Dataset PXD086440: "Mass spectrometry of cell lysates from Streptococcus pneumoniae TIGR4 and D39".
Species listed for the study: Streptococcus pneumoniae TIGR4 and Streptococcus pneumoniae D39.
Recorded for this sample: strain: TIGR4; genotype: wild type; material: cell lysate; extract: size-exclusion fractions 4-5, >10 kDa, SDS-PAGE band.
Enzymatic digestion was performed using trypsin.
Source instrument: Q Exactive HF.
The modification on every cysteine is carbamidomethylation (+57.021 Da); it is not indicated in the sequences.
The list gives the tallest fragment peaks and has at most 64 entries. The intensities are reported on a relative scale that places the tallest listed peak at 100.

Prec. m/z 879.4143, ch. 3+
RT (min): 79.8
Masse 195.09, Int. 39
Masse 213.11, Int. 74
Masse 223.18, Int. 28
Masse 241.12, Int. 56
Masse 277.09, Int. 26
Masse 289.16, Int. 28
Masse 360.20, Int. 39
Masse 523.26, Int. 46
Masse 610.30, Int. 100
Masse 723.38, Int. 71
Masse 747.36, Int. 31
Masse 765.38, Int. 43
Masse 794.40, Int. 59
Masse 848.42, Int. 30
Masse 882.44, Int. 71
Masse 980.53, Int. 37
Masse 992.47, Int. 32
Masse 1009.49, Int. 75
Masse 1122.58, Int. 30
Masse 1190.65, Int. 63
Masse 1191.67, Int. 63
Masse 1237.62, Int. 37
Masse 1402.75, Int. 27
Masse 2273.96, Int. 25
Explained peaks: 195.09 -> b2 | 289.16 -> y3 | 360.20 -> y4 | 523.26 -> y5 | 610.30 -> y6 | 723.38 -> y7 | 747.36 -> b7-H2O | 765.38 -> b7 | 794.40 -> y8 | 848.42 -> b8-H2O | 992.47 -> y10-NH3 | 1009.49 -> y10 | 1122.58 -> y11 | 1237.62 -> y12
Suggested sequence: GHLQDTLTEM(ox)EQDLQSAISYAGGR, probability 0.90
Mods: oxidation on M10; Calculated mass: 2635.2184 Da; Error: +1.0 ppm; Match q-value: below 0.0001; Protein's organism: Streptococcus pneumoniae; Neutral mass: 2635.221 Da; Order not fixed by the main ion series: G1-H2, L3-L7, T8-Q12, Q15-S16, G22-R24